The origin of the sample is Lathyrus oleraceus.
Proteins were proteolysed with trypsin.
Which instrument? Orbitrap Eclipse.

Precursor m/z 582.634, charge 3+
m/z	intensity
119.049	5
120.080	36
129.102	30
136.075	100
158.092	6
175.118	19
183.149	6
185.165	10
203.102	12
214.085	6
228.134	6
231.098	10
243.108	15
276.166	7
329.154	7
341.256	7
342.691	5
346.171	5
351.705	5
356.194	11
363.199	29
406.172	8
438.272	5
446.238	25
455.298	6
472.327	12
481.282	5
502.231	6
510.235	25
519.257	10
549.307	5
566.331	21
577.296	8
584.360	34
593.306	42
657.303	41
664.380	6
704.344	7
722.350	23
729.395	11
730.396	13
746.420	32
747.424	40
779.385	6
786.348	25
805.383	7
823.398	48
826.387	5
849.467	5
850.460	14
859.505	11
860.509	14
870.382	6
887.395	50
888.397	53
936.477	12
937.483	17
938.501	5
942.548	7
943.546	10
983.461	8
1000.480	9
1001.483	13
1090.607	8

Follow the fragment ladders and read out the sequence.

Given a precursor m/z of 582.634 and a charge of 3+, the neutral mass equals 1744.880 Da.

y ladder as read from the C-terminus, with water plus a proton (19.018) as the base:
y1 175.118: +156.100 = R
y2 276.166: +101.048 = T
y3 363.199: +87.033 = S
y4 510.235: +147.036 = M(+15.99)
y5 657.303: +147.068 = F
y6 786.348: +129.045 = E
y7 887.395: +101.047 = T
y8 1000.480: +113.085 = L/I
The whole peptide (MH+) lies 745.41 above the last y ion, matching a gap of unknown composition

The b ladder begins at 1.007 (a proton) and is read from the N-terminus:
b ion 341.256: +340.249 = a gap of unknown composition
b ion 455.298: +114.042 = N
b ion 746.420: +291.122 = a mass that would fit Q + Y
b ion 859.505: +113.085 = L/I

So far the sequence reads <340.249>N<291.122>LTEFM[+15.9949]STR, with masses in place of the unread parts. Each L may be isoleucine.

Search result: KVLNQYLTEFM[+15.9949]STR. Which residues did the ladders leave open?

Gap 340.249 -> KVL (340.247)
Gap 291.122 -> QY (291.122)
Whole peptide: calculated 1744.882 Da, measured 1744.880.

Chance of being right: 99%
Fragment matches: 120.080 (immonium F), 136.075 (immonium Y), 158.092 (y1-NH3+), 175.118 (y1+), 203.102 (int. TE-CO), 228.134 (int. LN), 231.098 (int. TE), 243.108 (int. NQ), 276.166 (y2+), 329.154 (y5++), 341.256 (b3+), 346.171 (y3-NH3+), 356.194 (int. LNQ), 363.199 (y3+), 406.172 (int. NQY), 438.272 (b4-NH3+), 446.238 (y4-CH4SO+), 455.298 (b4+), 510.235 (y4+), 519.257 (int. LNQY), 566.331 (b5-NH3+), 593.306 (y5-CH4SO+), 657.303 (y5+), 722.350 (y6-CH4SO+), 729.395 (b6-NH3+), 746.420 (b6+), 786.348 (y6+), 823.398 (y7-CH4SO+), 859.505 (b7+), 887.395 (y7+), 888.397 (y7+ 13C), 936.477 (y8-CH4SO+), 942.548 (b8-H2O+), 983.461 (y8-NH3+), 1000.480 (y8+)